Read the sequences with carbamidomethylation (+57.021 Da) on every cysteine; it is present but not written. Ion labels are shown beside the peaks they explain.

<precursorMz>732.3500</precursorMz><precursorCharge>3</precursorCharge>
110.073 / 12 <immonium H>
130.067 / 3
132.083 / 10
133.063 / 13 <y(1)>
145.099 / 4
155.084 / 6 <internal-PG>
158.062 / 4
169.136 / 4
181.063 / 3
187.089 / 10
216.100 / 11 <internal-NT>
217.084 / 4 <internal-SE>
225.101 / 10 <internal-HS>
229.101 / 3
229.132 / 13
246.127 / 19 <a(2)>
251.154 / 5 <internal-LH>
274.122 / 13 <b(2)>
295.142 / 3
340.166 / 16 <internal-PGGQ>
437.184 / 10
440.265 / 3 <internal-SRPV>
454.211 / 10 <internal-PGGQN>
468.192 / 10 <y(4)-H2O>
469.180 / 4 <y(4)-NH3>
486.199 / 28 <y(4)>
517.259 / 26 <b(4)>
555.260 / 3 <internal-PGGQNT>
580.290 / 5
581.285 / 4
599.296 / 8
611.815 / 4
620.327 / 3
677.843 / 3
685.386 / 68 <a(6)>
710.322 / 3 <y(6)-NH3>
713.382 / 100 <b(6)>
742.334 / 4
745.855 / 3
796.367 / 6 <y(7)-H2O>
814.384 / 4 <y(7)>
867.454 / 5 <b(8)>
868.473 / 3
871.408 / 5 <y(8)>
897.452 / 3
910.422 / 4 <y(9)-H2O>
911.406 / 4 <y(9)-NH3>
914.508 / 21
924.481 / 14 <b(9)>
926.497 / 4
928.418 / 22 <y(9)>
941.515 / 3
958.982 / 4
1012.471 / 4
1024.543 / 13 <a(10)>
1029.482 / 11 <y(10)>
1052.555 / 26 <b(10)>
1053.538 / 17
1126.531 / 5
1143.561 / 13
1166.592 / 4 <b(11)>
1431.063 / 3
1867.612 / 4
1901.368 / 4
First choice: SWSRPVPGGQNTGGSQLHSEN (confidence 99%)
Mods: none | Mass error: +5.9 ppm | Bonds covered: 12 of 20 | Source protein: SH2 domain-containing protein 2A (SH2D2A, Q9NP31) | Protein positions: 325-345 | Neutral mass: 2194.028 Da | Order not fixed by the main ion series: S1-W2, S3-R4, P5-V6, P7-G8, S15-L17, H18-E20

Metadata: The sample was sourced from Homo sapiens. Precursor fragmentation: HCD.